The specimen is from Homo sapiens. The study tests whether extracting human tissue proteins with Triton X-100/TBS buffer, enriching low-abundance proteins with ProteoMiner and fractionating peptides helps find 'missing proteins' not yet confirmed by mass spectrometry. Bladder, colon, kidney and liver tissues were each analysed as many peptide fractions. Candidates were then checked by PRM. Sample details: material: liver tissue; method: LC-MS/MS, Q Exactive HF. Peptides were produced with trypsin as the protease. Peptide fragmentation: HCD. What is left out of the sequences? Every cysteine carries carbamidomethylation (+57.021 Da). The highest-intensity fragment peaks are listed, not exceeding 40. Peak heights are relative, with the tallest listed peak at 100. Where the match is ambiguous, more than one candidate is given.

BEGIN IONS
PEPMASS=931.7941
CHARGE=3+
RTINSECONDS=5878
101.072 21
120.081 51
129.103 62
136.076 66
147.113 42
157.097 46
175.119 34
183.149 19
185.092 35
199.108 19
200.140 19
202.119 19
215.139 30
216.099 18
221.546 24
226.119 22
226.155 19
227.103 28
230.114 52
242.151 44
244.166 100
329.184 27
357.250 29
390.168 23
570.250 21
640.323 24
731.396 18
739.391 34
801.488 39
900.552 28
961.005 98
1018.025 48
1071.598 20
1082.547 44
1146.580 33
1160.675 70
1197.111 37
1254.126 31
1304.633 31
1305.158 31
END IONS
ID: SPTNTQENPAYEEYIRPLLQSWR via the M+1 peak (90%)
Monoisotopic mass: 2791.3566 Da; Bonds covered: 8 of 22; Protein's organism: Homo sapiens; Observed mass: 2792.360 Da (M+1 peak); Order not fixed by the main ion series: S1-P2, P9-W22
Peak labels:
- imm(Q), 101.072
- imm(Y), 136.076
- a2+, 157.097
- y1+, 175.119
- b2+, 185.092
- internal LQS, 329.184
- y15++, 961.005
- y16++, 1018.025
- y17++, 1082.547
- y18++, 1146.580
- y19++, 1197.111
- y20++, 1254.126